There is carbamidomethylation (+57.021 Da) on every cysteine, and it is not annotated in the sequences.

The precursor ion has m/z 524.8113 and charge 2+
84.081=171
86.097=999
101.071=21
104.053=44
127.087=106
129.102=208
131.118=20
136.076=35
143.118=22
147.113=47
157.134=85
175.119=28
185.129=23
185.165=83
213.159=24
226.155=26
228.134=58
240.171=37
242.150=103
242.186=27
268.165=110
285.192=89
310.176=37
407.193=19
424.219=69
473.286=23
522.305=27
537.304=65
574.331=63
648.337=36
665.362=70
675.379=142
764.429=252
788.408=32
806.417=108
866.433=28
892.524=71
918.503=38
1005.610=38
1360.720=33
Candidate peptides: {"(+43.01)-IKVQINYK": 0.85}
Calculated monoisotopic mass: 1047.6077 Da
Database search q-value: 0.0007
From protein: Vitellogenin (NEMVEDRAFT_v1g205229, A7S177)
Taxon: Nematostella vectensis
Order not fixed by the main ion series: none
Peak assignments: 147.113 y1+, 310.176 y2+, 424.219 y3+, 537.304 y4+, 665.362 y5+, 764.429 y6+, 892.524 y7+, 285.192 b2+, 407.193 y3-NH3+, 648.337 y5-NH3+, 268.165 b2-NH3+, 129.102 a1+, 228.134 int. VQ, 242.150 int. QI, 84.081 imm(K-NH3), 86.097 imm(L/I), 101.071 imm(Q), 136.076 imm(Y)

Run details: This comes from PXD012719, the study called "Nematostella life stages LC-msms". Biological source: Nematostella vectensis. Protease for the digest: trypsin. Mass spectrometer: Q Exactive. Multiply charged fragments may be listed at their singly charged m/z, since the data were charge-deconvoluted.